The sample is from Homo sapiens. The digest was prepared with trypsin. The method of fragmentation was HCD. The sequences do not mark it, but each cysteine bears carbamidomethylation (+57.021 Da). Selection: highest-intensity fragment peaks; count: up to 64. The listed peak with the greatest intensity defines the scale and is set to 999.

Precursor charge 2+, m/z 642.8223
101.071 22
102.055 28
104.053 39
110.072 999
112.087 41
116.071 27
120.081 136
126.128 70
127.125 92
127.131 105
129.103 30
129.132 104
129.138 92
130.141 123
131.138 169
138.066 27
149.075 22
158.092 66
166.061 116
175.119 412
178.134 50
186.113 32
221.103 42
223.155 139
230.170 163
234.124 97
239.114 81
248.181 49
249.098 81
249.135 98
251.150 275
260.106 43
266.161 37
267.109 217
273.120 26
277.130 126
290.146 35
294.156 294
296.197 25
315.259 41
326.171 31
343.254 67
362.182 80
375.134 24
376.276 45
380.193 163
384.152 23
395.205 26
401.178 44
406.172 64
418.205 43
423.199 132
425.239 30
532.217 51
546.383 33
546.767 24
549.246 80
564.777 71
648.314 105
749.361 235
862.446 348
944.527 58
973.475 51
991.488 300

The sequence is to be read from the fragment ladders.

Since the precursor at m/z 642.8223 has charge 2+, its neutral mass is 1283.630 Da.

y series, C-terminal residue first, counted from water plus a proton (19.018):
y1 175.119: +156.101 = R
y2 290.146: +115.027 = D
y3 418.205: +128.059 = Q
y4 549.246: +131.041 = M
y5 648.314: +99.068 = V
y6 749.361: +101.047 = T
y7 862.446: +113.085 = L/I
y8 991.488: +129.042 = E
From: last y ion; to: whole peptide (MH+); difference: 293.15 = a gap that could be H + R

b series, reading in from the N-terminus, initial value a proton (1.007):
b2 294.156: +293.149 = a gap that could be H + R
b3 423.199: +129.043 = E

Result: <gap 293.149>ELTVMQDR, incomplete where a mass is shown. I and L are not distinguished.

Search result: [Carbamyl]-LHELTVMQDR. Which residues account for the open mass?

Gap 293.149 -> [Carbamyl]-LH (293.149)
Whole peptide: calculated 1283.629 Da, measured 1283.630.

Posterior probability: 99%
Explained peaks:
| m/z | ion |
|---|---|
| 101.071 | imm(Q) |
| 102.055 | imm(E) |
| 104.053 | imm(M) |
| 110.072 | imm(H) |
| 112.087 | imm(R-NH3) |
| 129.103 | a1 |
| 158.092 | y1-NH3 |
| 175.119 | y1 |
| 239.114 | int. HE-CO |
| 249.098 | int. HE-H2O |
| 260.106 | int. MQ |
| 266.161 | a2 |
| 267.109 | int. HE |
| 273.120 | y2-NH3 |
| 290.146 | y2 |
| 294.156 | b2 |
| 362.182 | int. HEL-H2O |
| 375.134 | int. MQD |
| 380.193 | int. HEL |
| 395.205 | a3 |
| 401.178 | y3-NH3 |
| 418.205 | y3 |
| 423.199 | b3 |
| 532.217 | y4-NH3 |
| 546.767 | b9-H2O^2+ |
| 549.246 | y4 |
| 564.777 | y9^2+ |
| 648.314 | y5 |
| 749.361 | y6 |
| 862.446 | y7 |
| 973.475 | y8-H2O |
| 991.488 | y8 |